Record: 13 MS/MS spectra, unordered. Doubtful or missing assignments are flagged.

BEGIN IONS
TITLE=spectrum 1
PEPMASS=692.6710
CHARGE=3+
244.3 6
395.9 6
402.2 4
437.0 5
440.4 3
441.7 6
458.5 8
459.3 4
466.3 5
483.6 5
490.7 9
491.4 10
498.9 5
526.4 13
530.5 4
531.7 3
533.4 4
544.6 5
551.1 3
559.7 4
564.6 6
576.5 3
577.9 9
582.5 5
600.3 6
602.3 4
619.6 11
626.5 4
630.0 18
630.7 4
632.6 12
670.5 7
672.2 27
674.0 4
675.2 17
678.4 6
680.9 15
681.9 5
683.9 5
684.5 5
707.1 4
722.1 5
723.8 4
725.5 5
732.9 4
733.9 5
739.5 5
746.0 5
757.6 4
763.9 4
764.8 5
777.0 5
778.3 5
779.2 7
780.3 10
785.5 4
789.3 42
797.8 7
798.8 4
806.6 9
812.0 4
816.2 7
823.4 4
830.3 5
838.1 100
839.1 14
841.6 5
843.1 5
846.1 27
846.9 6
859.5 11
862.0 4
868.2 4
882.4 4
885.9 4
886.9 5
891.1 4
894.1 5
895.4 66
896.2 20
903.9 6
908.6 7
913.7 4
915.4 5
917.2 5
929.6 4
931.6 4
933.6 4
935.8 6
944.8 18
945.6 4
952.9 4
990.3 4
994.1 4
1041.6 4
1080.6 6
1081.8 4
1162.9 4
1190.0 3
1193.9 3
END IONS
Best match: TSVNPLERVSDT[Phospho]PADGIPK
Reliability: 0.50
Other candidates: TSVNPLERVS[Phospho]DTPADGIPK (0.50)
These differ only in where the modification sits.
Assigned peaks, assuming the first:
- b4, 402.2
- y6, 600.3
- y12-H3PO4 2+, 619.6
- y17 3+, 630.0
- b14-H3PO4 2+, 725.5
- y8-H3PO4 or y14-H2O 2+, 780.3
- y14 2+, 789.3
- y15 2+, 838.1
- y16-H3PO4 2+, 846.1
- y16 2+, 895.4
- y17 2+, 944.8
- y10, 1080.6

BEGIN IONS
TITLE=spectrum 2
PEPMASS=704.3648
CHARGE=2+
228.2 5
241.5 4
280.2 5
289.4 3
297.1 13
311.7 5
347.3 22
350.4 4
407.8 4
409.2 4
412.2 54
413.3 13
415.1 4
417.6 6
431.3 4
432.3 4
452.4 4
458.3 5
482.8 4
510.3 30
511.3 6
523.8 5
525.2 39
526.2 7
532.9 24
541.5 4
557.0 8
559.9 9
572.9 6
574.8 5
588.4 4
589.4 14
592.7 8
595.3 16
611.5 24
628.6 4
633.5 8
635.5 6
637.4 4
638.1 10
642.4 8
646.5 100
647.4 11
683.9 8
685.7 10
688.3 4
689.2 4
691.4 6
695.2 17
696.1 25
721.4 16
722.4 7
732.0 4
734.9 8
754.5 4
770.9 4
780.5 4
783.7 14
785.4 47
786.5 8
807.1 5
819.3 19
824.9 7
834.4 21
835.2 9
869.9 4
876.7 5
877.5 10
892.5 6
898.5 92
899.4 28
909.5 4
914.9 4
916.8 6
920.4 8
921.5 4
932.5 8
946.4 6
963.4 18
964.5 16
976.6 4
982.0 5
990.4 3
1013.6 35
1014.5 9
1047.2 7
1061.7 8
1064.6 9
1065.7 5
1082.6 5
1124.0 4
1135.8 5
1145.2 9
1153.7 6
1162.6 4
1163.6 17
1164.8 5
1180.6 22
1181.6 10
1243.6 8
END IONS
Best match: RAS[Phospho]DIPVLETVK
Reliability: 0.99
Share of listed intensity explained: 57%
Order taken from the database: R1-A2, P6-V7, T10-K12
Assigned peaks:
- b3-H3PO4, 297.1
- y3, 347.3
- b4-H3PO4, 412.2
- b4-H3PO4 isotope, 413.3
- b4, 510.3
- b4 isotope, 511.3
- b5-H3PO4, 525.2
- b5-H3PO4 isotope, 526.2
- b10-H3PO4 2+, 532.9
- y5, 589.4
- a5, 595.3
- precursor-H2O 2+, 695.2
- b7-H3PO4, 721.4
- b7-H3PO4 isotope, 722.4
- y7, 785.4
- y7 isotope, 786.5
- b7, 819.3
- b8-H3PO4, 834.4
- b8-H3PO4 isotope, 835.2
- y8, 898.5
- y8 isotope, 899.4
- b8, 932.5
- b9-H3PO4, 963.4
- y9, 1013.6
- y9 isotope, 1014.5
- b9, 1061.7
- b10-H3PO4, 1064.6
- b10-H3PO4 isotope, 1065.7
- y10-H3PO4, 1082.6
- y11-H3PO4, 1153.7
- b11-H3PO4, 1163.6
- b11-H3PO4 isotope, 1164.8
- y10, 1180.6
- y10 isotope, 1181.6
- b11-H2O, 1243.6

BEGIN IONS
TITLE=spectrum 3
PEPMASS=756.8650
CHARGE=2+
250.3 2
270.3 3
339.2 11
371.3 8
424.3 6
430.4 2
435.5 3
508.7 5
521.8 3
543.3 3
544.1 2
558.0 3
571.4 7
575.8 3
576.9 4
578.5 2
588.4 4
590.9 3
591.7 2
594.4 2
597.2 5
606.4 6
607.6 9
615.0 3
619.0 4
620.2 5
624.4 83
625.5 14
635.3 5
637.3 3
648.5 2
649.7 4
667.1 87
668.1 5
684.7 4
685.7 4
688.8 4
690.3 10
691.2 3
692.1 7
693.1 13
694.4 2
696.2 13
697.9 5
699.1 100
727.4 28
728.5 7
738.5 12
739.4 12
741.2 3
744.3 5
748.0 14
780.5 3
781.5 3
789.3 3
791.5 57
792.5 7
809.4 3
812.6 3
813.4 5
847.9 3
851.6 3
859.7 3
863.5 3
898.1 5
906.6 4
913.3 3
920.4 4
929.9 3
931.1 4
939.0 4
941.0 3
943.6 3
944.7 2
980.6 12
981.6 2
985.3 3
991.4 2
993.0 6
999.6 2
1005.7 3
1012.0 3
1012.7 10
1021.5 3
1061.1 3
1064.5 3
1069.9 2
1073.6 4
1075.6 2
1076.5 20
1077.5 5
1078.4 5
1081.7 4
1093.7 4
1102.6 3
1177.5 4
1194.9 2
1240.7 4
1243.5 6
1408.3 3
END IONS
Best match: RLS[Phospho]GLDGVAELM[Oxidation]R
Reliability: 0.99
Share of listed intensity explained: 32%
Order taken from the database: R1-L2, G4-D6, G7-V8, A9-E10, L11-R13
Assigned peaks:
- b2, 270.3
- b3-H3PO4, 339.2
- b6-H3PO4, 624.4
- b6-H3PO4 isotope, 625.5
- y5, 635.3
- precursor-H2O 2+, 748.0
- b8-H3PO4, 780.5
- y7, 791.5
- y7 isotope, 792.5
- b9-H3PO4, 851.6
- b10-H3PO4, 980.6
- b10-H3PO4 isotope, 981.6
- y10, 1076.5
- y10 isotope, 1077.5
- b10, 1078.4
- b11-H3PO4, 1093.7
- b12-H3PO4, 1240.7
- y11, 1243.5

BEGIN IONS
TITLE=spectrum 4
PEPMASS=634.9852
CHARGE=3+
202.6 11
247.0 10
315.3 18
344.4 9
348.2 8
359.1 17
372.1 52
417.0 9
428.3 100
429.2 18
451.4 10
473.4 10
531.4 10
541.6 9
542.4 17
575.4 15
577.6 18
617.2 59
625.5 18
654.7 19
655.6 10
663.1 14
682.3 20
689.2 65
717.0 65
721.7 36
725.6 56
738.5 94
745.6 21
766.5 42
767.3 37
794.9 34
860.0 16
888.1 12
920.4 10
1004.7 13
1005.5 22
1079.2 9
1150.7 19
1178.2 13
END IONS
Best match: S[Phospho]GFVPYAGDGFALLLPAK
Reliability: 0.90
Share of listed intensity explained: 49%
Order taken from the database: S1-F3, P5-F11, P16-K18
Assigned peaks:
- y3, 315.3
- b3, 372.1
- y4, 428.3
- y4 isotope, 429.2
- y11-H2O 2+, 542.4
- b12 2+, 625.5
- y14 2+, 717.0
- y7, 725.6
- b14 2+, 738.5
- y15 2+, 766.5
- b15 2+, 794.9

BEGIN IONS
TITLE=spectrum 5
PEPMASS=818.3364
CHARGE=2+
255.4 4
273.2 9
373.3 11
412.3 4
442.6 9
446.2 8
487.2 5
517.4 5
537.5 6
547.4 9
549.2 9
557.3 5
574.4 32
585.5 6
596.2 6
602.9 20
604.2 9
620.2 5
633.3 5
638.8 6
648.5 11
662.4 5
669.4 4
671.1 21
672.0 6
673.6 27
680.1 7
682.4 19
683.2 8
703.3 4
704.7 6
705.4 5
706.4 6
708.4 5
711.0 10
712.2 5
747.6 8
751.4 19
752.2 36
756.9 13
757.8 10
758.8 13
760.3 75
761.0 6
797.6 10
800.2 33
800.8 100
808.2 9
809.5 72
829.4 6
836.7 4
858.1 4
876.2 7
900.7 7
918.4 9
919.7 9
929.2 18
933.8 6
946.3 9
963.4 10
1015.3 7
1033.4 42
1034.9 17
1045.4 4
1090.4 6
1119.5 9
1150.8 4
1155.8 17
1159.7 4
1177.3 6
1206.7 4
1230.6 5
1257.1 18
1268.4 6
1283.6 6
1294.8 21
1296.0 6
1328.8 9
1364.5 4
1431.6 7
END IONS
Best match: SSS[Phospho]NFDTGSVGSGTPR
Reliability: 0.70
Other candidates: SS[Phospho]SNFDTGSVGSGTPR (0.15); S[Phospho]SSNFDTGSVGSGTPR (0.15)
These differ only in where the modification sits.
Assigned peaks, assuming the first:
- y2-NH3, 255.4
- y3, 373.3
- y4-H2O, 412.3
- y5, 517.4
- y6-NH3, 557.3
- y6, 574.4
- b6-H3PO4, 620.2
- y7, 673.6
- y8, 760.3
- precursor-H2O 2+, 809.5
- b8, 876.2
- y10-H2O, 900.7
- y10, 918.4
- b9-NH3, 946.3
- b9, 963.4
- y11, 1033.4
- b10-NH3, 1045.4
- b11, 1119.5
- b12, 1206.7
- y13, 1294.8
- b14, 1364.5

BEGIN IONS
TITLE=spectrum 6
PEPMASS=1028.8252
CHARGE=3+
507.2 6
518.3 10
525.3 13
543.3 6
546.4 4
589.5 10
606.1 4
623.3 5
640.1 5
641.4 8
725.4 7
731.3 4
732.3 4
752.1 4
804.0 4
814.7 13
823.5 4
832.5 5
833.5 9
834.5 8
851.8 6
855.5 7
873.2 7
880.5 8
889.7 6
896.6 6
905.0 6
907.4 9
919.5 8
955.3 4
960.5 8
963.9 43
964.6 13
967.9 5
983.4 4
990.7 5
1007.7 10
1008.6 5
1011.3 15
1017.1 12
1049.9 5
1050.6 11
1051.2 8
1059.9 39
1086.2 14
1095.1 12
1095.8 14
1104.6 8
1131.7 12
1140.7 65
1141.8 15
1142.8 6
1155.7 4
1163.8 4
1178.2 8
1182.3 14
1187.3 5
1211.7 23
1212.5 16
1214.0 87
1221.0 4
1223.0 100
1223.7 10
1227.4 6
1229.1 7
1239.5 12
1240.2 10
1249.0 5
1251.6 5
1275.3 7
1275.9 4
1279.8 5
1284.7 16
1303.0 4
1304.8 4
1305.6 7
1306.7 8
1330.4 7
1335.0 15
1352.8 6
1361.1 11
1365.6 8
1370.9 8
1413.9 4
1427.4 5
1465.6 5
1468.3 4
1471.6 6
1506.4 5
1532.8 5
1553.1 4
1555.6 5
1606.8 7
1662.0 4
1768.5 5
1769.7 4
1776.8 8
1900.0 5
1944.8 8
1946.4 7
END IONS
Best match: S[Phospho]TSATLPSAAPSTATGAASYAPAQLAAATANGR
Reliability: 0.65
Other candidates: STS[Phospho]ATLPSAAPSTATGAASYAPAQLAAATANGR (0.15); ST[Phospho]SATLPSAAPSTATGAASYAPAQLAAATANGR (0.05)
These differ only in where the modification sits.
Assigned peaks, assuming the first:
- y5, 518.3
- b6-H3PO4, 543.3
- y6, 589.5
- b6-H2O, 623.3
- b6, 641.4
- b9, 896.6
- b21-H2O 2+, 963.9
- y21 2+, 967.9
- y22 2+, 1011.3
- y23-H2O 2+, 1050.6
- y23 2+, 1059.9
- y24-H2O 2+, 1086.2
- y24 2+, 1095.1
- y12, 1140.7
- y12 isotope, 1141.8
- y13, 1211.7
- y27-H2O 2+ or y27-NH3 2+, 1214.0
- y27 2+, 1223.0
- b14-H2O, 1305.6
- b29 2+, 1335.0
- b30-H2O 2+, 1361.1
- y30 2+, 1365.6
- b31 2+, 1427.4
- y16, 1532.8
- b21, 1944.8

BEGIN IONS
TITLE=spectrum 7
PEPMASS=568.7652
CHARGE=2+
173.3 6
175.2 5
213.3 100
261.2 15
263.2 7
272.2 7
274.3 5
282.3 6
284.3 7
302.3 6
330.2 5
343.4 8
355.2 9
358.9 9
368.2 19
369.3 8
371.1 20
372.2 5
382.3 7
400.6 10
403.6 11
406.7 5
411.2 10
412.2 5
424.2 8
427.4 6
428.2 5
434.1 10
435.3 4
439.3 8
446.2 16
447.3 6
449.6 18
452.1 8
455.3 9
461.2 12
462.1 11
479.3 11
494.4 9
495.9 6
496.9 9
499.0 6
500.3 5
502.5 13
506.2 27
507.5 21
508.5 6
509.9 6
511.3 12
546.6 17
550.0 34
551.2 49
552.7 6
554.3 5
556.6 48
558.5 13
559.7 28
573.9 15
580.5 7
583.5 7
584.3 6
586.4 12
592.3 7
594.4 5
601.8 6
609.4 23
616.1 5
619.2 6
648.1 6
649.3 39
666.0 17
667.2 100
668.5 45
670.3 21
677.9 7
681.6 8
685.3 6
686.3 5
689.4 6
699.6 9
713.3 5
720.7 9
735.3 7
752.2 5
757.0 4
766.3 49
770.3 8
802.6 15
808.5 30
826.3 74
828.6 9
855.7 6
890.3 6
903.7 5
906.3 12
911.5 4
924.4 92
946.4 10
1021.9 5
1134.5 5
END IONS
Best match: S[Phospho]LADSIVSAPP
Reliability: 0.70
Other candidates: SLADS[Phospho]IVSAPP (0.30)
These differ only in where the modification sits.
Assigned peaks, assuming the first:
- y4, 371.1
- y4 isotope, 372.2
- b5, 554.3
- precursor-H2O 2+, 559.7
- b6-H2O, 649.3
- b6, 667.2
- y7, 670.3
- b7, 766.3
- b9-H3PO4, 826.3
- b9-H2O, 906.3
- b9, 924.4

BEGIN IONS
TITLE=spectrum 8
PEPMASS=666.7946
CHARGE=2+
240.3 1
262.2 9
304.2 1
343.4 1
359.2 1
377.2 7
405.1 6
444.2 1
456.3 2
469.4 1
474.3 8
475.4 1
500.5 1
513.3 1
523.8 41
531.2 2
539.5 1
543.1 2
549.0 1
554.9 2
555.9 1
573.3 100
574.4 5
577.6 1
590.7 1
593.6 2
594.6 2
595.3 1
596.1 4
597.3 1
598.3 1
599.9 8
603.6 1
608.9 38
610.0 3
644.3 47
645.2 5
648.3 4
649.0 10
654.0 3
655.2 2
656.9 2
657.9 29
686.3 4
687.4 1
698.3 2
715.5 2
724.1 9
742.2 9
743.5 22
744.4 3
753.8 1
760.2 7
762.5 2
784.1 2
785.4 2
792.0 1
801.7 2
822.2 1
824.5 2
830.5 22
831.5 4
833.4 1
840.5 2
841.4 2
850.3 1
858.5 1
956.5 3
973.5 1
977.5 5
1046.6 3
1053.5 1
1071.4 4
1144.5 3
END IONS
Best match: STS[Phospho]FSGLPVDSR
Reliability: 0.95
Share of listed intensity explained: 58%
Order taken from the database: S1-T2, P8-V9, S11-R12
Assigned peaks:
- y2, 262.2
- y3, 377.2
- b4-H3PO4, 405.1
- y10-H3PO4 2+, 523.8
- y5, 573.3
- precursor-H2O 2+, 657.9
- y6, 686.3
- y6 isotope, 687.4
- b7-H2O, 742.2
- y7, 743.5
- y7 isotope, 744.4
- b7, 760.2
- y8, 830.5
- y8 isotope, 831.5
- b9-H3PO4, 858.5
- b9, 956.5
- b10-H3PO4, 973.5
- y9, 977.5
- y10-H3PO4, 1046.6
- b10, 1071.4
- y10, 1144.5

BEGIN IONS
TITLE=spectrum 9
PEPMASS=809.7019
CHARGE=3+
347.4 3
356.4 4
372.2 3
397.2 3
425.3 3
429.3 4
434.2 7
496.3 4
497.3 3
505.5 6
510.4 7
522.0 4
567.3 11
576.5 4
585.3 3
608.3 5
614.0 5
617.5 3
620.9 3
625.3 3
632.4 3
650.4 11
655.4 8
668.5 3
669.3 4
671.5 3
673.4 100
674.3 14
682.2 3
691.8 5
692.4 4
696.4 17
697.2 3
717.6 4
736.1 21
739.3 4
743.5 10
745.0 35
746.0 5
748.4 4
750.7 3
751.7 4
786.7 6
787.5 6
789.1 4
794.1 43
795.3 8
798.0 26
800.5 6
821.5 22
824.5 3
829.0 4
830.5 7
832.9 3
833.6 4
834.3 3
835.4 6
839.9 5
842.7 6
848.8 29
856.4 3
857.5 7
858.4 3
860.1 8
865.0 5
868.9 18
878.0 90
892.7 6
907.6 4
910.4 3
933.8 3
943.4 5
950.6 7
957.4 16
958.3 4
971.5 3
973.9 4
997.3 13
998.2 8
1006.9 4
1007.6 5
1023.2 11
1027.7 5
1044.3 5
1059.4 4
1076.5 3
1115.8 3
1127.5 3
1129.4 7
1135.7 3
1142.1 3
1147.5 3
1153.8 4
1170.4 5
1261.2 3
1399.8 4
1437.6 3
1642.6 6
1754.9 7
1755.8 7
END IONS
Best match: AAGSGALGM[Oxidation]PGASS[Phospho]TSGGGALPAASATR
Reliability: 0.50
Other candidates: AAGSGALGM[Oxidation]PGASST[Phospho]SGGGALPAASATR (0.20); AAGSGALGM[Oxidation]PGASSTS[Phospho]GGGALPAASATR (0.20)
These differ only in where the modification sits.
Assigned peaks, assuming the first:
- b6-H2O, 397.2
- y4, 434.2
- b8-H2O, 567.3
- y6, 576.5
- b8, 585.3
- y7-H2O, 655.4
- y7, 673.4
- y7 isotope, 674.3
- y15 2+, 692.4
- y16 2+, 736.1
- b20 2+, 821.5
- b21-H3PO4 2+, 829.0
- y19 2+, 848.8
- y9, 857.5
- y9 isotope, 858.4
- b21-H2O 2+, 868.9
- b21 2+, 878.0
- y21 2+, 950.6
- b12, 957.4
- b12 isotope, 958.3
- y11, 971.5
- b24 2+, 997.3
- y22 2+, 1006.9
- b21, 1754.9
- b21 isotope, 1755.8

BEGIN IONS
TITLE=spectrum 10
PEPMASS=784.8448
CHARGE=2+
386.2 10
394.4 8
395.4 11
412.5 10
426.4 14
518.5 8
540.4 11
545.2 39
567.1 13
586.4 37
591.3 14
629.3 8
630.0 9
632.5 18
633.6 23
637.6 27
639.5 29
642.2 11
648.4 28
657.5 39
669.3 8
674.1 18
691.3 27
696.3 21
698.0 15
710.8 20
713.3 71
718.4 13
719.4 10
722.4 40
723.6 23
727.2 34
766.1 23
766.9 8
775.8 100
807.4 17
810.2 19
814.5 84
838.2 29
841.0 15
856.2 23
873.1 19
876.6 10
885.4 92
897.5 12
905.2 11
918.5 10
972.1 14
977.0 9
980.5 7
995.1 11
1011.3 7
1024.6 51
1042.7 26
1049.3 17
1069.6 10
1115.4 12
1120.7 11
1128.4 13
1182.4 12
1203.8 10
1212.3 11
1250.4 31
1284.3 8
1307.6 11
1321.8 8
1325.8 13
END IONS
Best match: ST[Phospho]ATSGVATPAPEAASA
Reliability: 0.30
Other candidates: S[Phospho]TATSGVATPAPEAASA (0.20); STAT[Phospho]SGVATPAPEAASA (0.20); STATS[Phospho]GVATPAPEAASA (0.20)
These differ only in where the modification sits.
Assigned peaks, assuming the first:
- y6, 545.2
- b6-H2O, 567.1
- b7-H3PO4, 586.4
- b8-H3PO4, 657.5
- y8, 713.3
- precursor-H2O 2+, 775.8
- y9, 814.5
- b9, 856.2
- y10, 885.4
- b11, 1024.6
- y13, 1128.4
- b13, 1250.4

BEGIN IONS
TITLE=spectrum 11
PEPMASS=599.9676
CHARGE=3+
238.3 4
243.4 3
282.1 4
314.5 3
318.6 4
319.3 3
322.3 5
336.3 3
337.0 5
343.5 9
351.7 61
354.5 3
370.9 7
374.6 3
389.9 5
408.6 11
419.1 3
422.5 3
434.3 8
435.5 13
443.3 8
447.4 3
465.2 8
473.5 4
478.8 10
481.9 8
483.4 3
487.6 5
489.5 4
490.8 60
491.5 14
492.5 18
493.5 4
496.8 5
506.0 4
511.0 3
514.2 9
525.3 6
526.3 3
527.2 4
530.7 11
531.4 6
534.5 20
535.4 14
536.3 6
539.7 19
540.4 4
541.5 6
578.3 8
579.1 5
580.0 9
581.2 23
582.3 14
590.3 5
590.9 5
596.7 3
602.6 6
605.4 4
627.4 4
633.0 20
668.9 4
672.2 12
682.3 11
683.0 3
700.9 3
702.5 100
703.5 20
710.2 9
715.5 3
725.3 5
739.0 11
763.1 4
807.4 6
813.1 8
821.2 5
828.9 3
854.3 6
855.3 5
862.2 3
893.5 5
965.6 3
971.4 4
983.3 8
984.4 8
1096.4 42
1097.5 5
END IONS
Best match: SS[Phospho]SGGRLEELPAVLFR
Reliability: 0.45
Other candidates: SSS[Phospho]GGRLEELPAVLFR (0.40); S[Phospho]SSGGRLEELPAVLFR (0.15)
These differ only in where the modification sits.
Assigned peaks, assuming the first:
- y2, 322.3
- y6 2+, 351.7
- y7 2+, 408.6
- y3, 435.5
- b9-H3PO4 2+, 443.3
- b9 2+, 492.5
- b6-H3PO4, 514.2
- y4, 534.5
- b10-H2O 2+, 539.7
- y5, 605.4
- b7-H3PO4, 627.4
- b12 2+, 633.0
- y11 2+, 672.2
- b13 2+, 682.3
- y6, 702.5
- y6 isotope, 703.5
- b7, 725.3
- b14 2+, 739.0
- b8, 854.3
- b9, 983.3
- b10, 1096.4
- b10 isotope, 1097.5

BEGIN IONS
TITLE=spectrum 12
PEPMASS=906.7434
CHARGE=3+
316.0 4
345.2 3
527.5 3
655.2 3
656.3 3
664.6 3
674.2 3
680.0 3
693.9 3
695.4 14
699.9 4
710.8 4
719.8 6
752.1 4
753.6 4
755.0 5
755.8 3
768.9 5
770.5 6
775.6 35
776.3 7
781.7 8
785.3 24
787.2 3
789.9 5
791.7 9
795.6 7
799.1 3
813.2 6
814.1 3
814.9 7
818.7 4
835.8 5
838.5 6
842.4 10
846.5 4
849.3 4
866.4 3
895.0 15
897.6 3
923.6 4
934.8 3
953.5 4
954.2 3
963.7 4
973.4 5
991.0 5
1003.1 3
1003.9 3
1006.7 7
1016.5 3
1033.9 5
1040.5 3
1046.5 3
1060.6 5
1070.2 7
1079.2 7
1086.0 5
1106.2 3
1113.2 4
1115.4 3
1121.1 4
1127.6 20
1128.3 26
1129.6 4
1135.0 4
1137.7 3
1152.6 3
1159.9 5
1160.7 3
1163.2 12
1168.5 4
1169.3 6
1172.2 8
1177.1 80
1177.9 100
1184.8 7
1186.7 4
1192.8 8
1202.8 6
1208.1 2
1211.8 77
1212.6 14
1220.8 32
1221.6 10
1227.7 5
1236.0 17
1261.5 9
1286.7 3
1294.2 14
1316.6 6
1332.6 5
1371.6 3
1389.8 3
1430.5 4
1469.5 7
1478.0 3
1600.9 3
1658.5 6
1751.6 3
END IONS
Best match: RYQLPDETEEAGPLKS[Phospho]EDDVSFL
Reliability: 0.95
Share of listed intensity explained: 31%
Order taken from the database: R1-E10, P13-V20
Assigned peaks:
- y12 2+, 693.9
- y6 or b12 2+, 695.4
- b14-H2O 2+, 791.7
- b17-H3PO4 2+, 963.7
- b20-H3PO4 2+, 1128.3
- b20 2+, 1177.1
- b21-H2O 2+, 1211.8
- b21 2+, 1220.8
- b10, 1261.5
- b22 2+, 1294.2
- b11, 1332.6
- b12, 1389.8

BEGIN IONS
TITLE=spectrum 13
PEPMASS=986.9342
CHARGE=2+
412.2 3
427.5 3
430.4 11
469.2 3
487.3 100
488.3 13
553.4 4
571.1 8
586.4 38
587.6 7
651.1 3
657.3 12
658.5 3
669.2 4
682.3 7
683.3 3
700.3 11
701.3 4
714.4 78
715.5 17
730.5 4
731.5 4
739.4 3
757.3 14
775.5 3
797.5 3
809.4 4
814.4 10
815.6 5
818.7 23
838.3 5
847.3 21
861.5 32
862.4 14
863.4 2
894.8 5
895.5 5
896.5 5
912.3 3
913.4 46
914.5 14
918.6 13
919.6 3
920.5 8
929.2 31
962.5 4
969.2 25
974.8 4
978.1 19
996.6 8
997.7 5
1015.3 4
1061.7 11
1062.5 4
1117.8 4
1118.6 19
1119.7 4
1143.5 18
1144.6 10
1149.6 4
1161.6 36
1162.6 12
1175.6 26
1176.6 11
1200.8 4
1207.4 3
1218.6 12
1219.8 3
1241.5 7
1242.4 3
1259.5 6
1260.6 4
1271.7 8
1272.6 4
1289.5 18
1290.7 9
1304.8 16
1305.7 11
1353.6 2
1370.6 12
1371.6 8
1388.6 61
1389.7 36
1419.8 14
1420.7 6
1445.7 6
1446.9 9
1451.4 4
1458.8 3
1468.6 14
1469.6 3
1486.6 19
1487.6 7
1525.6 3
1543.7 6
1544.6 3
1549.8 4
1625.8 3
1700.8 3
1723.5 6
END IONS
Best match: S[Phospho]LGSEDEGGVTFGAVGPTGR
Reliability: 0.90
Other candidates: SLGS[Phospho]EDEGGVTFGAVGPTGR (0.10)
These differ only in where the modification sits.
Share of listed intensity explained: 76%
Order taken from the database: S1-L2, S4-E5, P17-R20
Assigned peaks, assuming the first:
- y4-H2O, 412.2
- y4, 430.4
- y5-H2O, 469.2
- y5, 487.3
- y5 isotope, 488.3
- b6-H3PO4, 571.1
- y6, 586.4
- y6 isotope, 587.6
- b6-H2O, 651.1
- y7, 657.3
- b6, 669.2
- b7-H3PO4, 700.3
- b7-H3PO4 isotope, 701.3
- y8, 714.4
- y8 isotope, 715.5
- b8-H3PO4, 757.3
- b9-H3PO4, 814.4
- b9-H3PO4 isotope, 815.6
- y17 2+, 818.7
- y18 2+, 847.3
- y9, 861.5
- y9 isotope, 862.4
- b9, 912.3
- b10-H3PO4, 913.4
- b10-H3PO4 isotope, 914.5
- y10, 962.5
- precursor-H2O 2+, 978.1
- y11, 1061.7
- y11 isotope, 1062.5
- y12, 1118.6
- y12 isotope, 1119.7
- b12-H3PO4, 1161.6
- b12-H3PO4 isotope, 1162.6
- y13, 1175.6
- y13 isotope, 1176.6
- b13-H3PO4, 1218.6
- b12-H2O, 1241.5
- b12-H2O isotope, 1242.4
- b12, 1259.5
- b12 isotope, 1260.6
- b14-H3PO4, 1289.5
- y14, 1304.8
- y14 isotope, 1305.7
- b15-H3PO4, 1388.6
- b15-H3PO4 isotope, 1389.7
- y15, 1419.8
- y15 isotope, 1420.7
- b16-H3PO4, 1445.7
- b15-H2O, 1468.6
- b15-H2O isotope, 1469.6
- b15, 1486.6
- b15 isotope, 1487.6
- b16-H2O, 1525.6
- b16, 1543.7
- b16 isotope, 1544.6
- b19-H3PO4, 1700.8

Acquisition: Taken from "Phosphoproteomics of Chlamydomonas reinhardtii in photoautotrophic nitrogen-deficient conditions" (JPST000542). Phosphopeptide-enriched digests of Chlamydomonas cells analysed by LC-MS/MS on an LTQ Orbitrap. Conditions of this sample: organism: Chlamydomonas reinhardtii; material: cells; genotype: tar1-1 mutant; medium: photoautotrophic, nitrogen-deficient, air with 5% CO2. Proteins were cut into peptides with trypsin. Tandem mass spectra were obtained on LTQ Orbitrap. Fragment masses are of low resolution, good to about 0.5 m/z.